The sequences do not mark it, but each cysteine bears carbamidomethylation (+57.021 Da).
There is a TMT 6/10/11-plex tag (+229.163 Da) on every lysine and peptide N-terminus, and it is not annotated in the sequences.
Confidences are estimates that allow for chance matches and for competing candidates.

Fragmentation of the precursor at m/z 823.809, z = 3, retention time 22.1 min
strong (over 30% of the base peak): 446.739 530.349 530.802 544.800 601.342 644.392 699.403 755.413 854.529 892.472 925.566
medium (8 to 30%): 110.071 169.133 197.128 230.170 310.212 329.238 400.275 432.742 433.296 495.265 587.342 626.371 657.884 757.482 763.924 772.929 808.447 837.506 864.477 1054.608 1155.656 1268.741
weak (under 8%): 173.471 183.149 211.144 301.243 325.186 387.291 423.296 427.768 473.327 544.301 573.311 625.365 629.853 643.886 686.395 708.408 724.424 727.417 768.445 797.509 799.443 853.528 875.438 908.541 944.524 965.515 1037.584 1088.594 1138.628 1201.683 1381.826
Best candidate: no reliable match

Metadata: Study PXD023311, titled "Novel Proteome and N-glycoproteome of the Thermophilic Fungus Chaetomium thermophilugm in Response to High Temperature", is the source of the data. The sample was taken from Thermochaetoides thermophila. Proteins were digested with trypsin. Tandem mass spectra were obtained on Q Exactive Plus by means of HCD fragmentation.